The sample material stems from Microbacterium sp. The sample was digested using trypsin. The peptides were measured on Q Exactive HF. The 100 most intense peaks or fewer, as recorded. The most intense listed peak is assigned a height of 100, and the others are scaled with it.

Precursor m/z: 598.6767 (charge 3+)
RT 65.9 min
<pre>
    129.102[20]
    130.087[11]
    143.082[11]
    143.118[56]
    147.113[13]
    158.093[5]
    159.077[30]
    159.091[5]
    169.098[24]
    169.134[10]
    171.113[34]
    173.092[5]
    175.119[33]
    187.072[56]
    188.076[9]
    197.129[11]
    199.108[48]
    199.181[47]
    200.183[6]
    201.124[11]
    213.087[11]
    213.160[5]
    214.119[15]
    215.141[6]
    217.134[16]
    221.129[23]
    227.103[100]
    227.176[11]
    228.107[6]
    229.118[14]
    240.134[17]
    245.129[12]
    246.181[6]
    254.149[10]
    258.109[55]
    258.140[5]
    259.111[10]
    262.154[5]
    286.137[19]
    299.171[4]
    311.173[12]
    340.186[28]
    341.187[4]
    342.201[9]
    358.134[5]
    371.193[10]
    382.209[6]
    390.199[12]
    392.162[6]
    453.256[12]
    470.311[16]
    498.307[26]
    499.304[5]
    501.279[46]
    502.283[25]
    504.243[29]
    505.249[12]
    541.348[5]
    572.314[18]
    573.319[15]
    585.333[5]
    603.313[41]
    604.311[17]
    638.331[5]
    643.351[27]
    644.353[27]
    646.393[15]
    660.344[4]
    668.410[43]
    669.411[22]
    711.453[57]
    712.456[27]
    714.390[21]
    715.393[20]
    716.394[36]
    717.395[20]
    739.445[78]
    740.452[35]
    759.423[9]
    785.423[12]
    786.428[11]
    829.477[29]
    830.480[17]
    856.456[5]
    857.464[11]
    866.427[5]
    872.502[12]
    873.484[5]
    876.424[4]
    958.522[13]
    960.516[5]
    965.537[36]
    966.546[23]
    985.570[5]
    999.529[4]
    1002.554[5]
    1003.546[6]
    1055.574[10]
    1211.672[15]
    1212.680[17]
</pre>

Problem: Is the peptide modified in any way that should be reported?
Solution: No modifications to list.

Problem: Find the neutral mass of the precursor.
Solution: Subtract 1.00728 from the m/z and multiply the result by 3: 1793.008 Da.

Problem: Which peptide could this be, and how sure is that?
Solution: RLIDLGAPEIIVNNEK (near certain, 99%)

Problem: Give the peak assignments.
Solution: 739.445: b7; 711.453: a7; 668.410: b6; 603.313: y5; 716.394: y6; 965.537: b9; 740.452: b7 iso1; 504.243: y4; 829.477: y7; 340.186: int PEI; 712.456: a7 iso1; 498.307: b4; 966.546: b9 iso1; 669.411: b6 iso1; 717.395: y6 iso1; 129.102: y1-H2O; 604.311: y5 iso1; 830.480: y7 iso1; 470.311: a4; 147.113: y1; 958.522: y8; 390.199: y3; 505.249: y4 iso1; 130.087: y1-NH3; 1055.574: y9; 342.201: int LID; 358.134: int NNE; 341.187: int PEI iso1
Likely also present: DAALNPAAAAAAAAAAPASAR, 3+, precursor 598.32. Ions: 175.119: y1; 187.072: b2; 258.109: b3; 371.193: b4; 501.279: y5; 572.314: y6; 643.351: y7; 714.390: y8; 785.423: y9